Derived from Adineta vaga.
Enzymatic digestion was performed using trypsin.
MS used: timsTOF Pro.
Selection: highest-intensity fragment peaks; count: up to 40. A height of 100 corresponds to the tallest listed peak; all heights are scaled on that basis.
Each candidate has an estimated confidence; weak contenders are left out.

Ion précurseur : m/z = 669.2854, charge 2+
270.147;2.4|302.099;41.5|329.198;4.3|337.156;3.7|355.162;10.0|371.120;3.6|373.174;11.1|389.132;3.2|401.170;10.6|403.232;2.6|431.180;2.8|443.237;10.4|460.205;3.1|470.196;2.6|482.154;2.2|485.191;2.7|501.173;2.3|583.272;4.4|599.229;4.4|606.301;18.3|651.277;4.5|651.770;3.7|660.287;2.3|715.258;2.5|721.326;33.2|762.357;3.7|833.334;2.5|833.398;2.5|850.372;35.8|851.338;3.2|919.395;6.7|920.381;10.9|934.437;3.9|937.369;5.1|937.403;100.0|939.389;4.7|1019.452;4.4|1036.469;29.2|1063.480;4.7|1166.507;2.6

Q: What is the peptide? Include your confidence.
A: N(+0.98)GEVSEDYNGPR
Reliability: probable

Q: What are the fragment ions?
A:
302.099 b3
329.198 y3
373.174 a4
401.170 b4
431.180 int VSED
443.237 y4
460.205 y8-18^2
599.229 b6-18
606.301 y5
660.287 precursor-18^2
721.326 y6
850.372 y7
919.395 y8-18
920.381 y8-17
937.403 y8
1019.452 y9-17
1036.469 y9

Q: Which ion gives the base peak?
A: m/z 937.403, ion y8, the last 8 residues (SEDYNGPR), charge 1+.

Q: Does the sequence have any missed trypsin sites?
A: Count: 0.

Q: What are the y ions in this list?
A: y3, y4, y5, y6, y7, y8 and y9.